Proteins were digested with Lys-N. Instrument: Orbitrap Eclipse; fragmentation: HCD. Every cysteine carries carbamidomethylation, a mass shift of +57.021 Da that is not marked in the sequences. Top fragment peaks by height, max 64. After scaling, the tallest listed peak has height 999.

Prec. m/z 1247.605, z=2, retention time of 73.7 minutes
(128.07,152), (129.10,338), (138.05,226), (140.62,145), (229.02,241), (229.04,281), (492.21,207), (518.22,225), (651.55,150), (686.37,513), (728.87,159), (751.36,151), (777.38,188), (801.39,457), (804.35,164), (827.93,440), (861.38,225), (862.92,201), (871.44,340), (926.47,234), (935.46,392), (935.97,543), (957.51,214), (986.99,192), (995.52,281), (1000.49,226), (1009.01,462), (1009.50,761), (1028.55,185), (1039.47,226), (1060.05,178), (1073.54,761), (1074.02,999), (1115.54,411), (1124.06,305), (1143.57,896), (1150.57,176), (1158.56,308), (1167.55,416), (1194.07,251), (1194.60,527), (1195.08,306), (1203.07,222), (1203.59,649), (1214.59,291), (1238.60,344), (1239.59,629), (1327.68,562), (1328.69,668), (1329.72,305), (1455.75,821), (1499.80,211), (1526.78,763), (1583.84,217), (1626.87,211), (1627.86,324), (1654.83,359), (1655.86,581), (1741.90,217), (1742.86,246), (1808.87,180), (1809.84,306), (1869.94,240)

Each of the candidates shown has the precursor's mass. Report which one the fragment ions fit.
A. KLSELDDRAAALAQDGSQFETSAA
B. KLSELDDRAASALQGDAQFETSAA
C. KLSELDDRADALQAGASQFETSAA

The peptide is KLSELDDRADALQAGASQFETSAA (C). Match counts for b and y ions: 16 for A, 14 for B and 22 for C.

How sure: high
Fragment matches: {"int(SQFE)": 492.21, "b6": 686.37, "b7": 801.39, "b16++": 827.93, "b17-NH3++": 862.92, "b17++": 871.44, "b18-H2O++": 926.47, "b18++": 935.46, "b8": 957.51, "b19-NH3++": 1000.49, "b19++": 1009.01, "b9": 1028.55, "y11": 1039.47, "b20++": 1073.54, "b21-NH3++": 1115.54, "b21++": 1124.06, "b10": 1143.57, "b22-H2O++": 1158.56, "b22++": 1167.55, "b23-H2O++": 1194.07, "b23++": 1203.07, "b11": 1214.59, "p-H2O++": 1238.60, "b12": 1327.68, "b12 iso1": 1328.69, "b13": 1455.75, "b14": 1526.78, "b16": 1654.83, "b17": 1741.90, "y18": 1808.87, "b18": 1869.94}